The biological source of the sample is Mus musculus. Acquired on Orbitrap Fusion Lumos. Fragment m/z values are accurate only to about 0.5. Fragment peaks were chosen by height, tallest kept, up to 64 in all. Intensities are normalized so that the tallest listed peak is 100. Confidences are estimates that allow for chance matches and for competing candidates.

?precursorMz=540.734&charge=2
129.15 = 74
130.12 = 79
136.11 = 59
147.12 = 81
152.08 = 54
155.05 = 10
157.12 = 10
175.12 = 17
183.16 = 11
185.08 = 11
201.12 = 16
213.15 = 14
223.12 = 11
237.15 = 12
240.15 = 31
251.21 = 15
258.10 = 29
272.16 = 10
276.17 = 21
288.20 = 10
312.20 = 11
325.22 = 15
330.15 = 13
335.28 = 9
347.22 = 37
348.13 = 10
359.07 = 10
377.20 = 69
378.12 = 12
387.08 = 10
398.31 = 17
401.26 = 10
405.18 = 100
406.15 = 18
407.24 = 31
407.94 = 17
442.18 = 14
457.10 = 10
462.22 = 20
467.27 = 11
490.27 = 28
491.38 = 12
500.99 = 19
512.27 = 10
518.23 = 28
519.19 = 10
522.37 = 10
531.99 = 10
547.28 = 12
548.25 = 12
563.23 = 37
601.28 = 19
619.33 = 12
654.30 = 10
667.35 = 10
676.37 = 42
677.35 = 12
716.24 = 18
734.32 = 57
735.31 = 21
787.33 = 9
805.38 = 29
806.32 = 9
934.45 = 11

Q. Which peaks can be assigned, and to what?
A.
| m/z | ion |
|---|---|
| 147.12 | y(1) +K |
| 405.18 | y(3) +EE |
| 325.22 | y(5)^2 +DE |
| 805.38 | y(6) +R |
| 467.27 | y(7)^2 +Q |
| 547.28 | b(4) |
| 676.37 | b(5) +E |
| 934.45 | b(7) +EE |
| 129.15 | y(1)-H2O |
| 130.12 | y(1)-NH3 |
| 258.10 | b(2)-H2O |
| 276.17 | y(2) or b(2) |
| 787.33 | b(6)-H2O or y(6)-H2O |
| 531.99 | parent-H2O^2 |
| 406.15 | y(3) M+1 |
| 677.35 | b(5) M+1 |
| 806.32 | y(6) M+1 |

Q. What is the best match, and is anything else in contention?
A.
1) M[Oxidation]QRDEEEK (0.99)

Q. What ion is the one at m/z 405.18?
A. m/z 405.18 is identified as y(3), representing the last 3 residues (EEK), charge 1+.

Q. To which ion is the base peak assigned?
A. The annotation at m/z 405.18 is y(3), which stands for the last 3 residues (EEK), charge 1+.

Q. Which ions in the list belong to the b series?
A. b4, b5 and b7.